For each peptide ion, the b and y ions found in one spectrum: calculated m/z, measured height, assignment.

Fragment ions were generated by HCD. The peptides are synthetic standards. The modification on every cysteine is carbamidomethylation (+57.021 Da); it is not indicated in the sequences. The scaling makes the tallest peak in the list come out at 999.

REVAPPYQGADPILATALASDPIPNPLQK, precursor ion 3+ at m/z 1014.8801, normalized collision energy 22
147.113 95 y1
275.171 96 y2
385.219 27 b3
388.255 9 y3
453.774 35 y8^2
456.257 192 b4
485.308 324 y4
499.756 7 b9^2
553.309 11 b5
592.788 9 b11^2
599.351 29 y5
641.315 42 b12^2
646.864 31 y12^2
682.383 14 y13^2
696.404 936 y6
697.857 65 b13^2
732.906 10 y14^2
754.399 135 b14^2
768.425 13 y15^2
789.917 230 b15^2
809.488 28 y7
813.425 34 b7
824.967 6 y16^2
840.441 247 b16^2
875.960 462 b17^2
906.541 999 y8
930.035 19 y18^2
932.502 715 b18^2
941.484 53 b8
968.020 942 b19^2
998.505 22 b9
1011.536 345 b20^2
1021.568 328 y9
1069.050 603 b21^2
1069.542 679 b10
1108.600 536 y10
1117.576 78 b22^2
1174.118 427 b23^2
1179.637 337 y11
1184.569 105 b11
1222.645 19 b24^2
1245.666 6 y24^2
1279.666 151 b25^2
1281.622 7 b12
1292.721 194 y12
1294.192 17 y25^2
1363.758 44 y13
1384.734 56 b27^2
1394.706 42 b13
1448.764 73 b28^2
1464.806 32 y14
1507.790 31 b14
1535.843 24 y15
1578.828 35 b15
1648.927 13 y16
1679.875 16 b16
1750.912 17 b17
1863.996 8 b18

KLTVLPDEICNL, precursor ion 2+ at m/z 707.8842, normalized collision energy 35
132.102 95 y1
242.186 152 b2
246.145 387 y2
343.234 94 b3
406.175 406 y3
442.302 302 b4
448.758 31 b8^2
519.260 39 y4
555.386 999 b5
652.439 34 b6
767.466 181 b7
860.382 283 y7
896.509 943 b8
973.466 85 y8
1009.593 532 b9
1169.623 139 b10
1283.666 41 b11

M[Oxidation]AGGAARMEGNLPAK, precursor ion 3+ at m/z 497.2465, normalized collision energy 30
147.113 250 y1
218.150 57 y2
219.080 167 b2
276.101 24 b3
315.203 539 y3
428.287 43 y4
508.271 34 y9^2
531.726 35 b11^2
543.790 233 y10^2
579.308 77 y11^2
588.268 18 b12^2
599.351 71 y6
607.819 176 y12^2
631.298 10 b7
636.330 999 y13^2
671.848 442 y14^2
728.394 30 y7
859.434 12 y8
1062.446 8 b11
1175.530 8 b12

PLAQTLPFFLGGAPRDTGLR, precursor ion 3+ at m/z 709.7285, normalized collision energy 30
175.119 48 y1
211.144 319 b2
282.181 205 b3
410.240 113 b4
446.272 158 y4
500.270 19 y10^2
511.287 54 b5
556.812 16 y11^2
624.372 47 b6
630.346 22 y12^2
703.881 25 y13^2
752.407 999 y14^2
808.949 272 y15^2
814.453 15 y7
841.457 20 b16^2
859.473 412 y16^2
868.493 12 b8
923.502 251 y17^2
959.021 667 y18^2
999.533 11 y10
1015.561 140 b9
1015.563 140 y19^2

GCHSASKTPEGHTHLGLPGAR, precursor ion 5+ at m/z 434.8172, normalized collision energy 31
175.119 173 y1
200.619 665 y4^2
218.059 45 b2
246.156 65 y2
303.178 561 y3
355.118 59 b3
364.661 22 b7^2
400.230 999 y4
415.185 216 b8^2
442.150 49 b4
496.553 170 b14^3
513.187 32 b5
534.248 72 b15^3
553.255 161 b16^3
570.336 52 y6
590.950 31 b17^3
600.219 30 b6
625.273 46 b12^2
675.796 73 b13^2
728.314 77 b7
744.326 79 b14^2
829.379 122 b16^2

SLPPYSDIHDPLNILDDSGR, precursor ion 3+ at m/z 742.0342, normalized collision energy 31
175.119 229 y1
201.123 255 b2
319.172 356 y3
434.199 274 y4
549.226 335 y5
550.291 338 y10^2
662.310 830 y6
668.333 107 b12^2
732.876 131 y13^2
775.394 395 y7
889.437 854 y8
915.437 148 y16^2
963.963 635 y17^2
1012.490 893 y18^2
1099.574 999 y10
1214.601 220 y11
1351.660 176 y12

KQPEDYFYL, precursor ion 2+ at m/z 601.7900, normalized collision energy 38
132.102 895 y1
257.161 257 b2
295.165 999 y2
598.283 547 b5
761.346 729 b6
908.415 380 b7

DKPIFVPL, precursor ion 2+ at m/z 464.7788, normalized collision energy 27
132.102 7 y1
229.155 999 y2
244.129 17 b2
328.223 18 y3
350.705 3 b6^2
399.231 3 b7^2
454.266 19 b4
601.334 76 b5
685.428 4 y6
700.403 225 b6
797.456 3 b7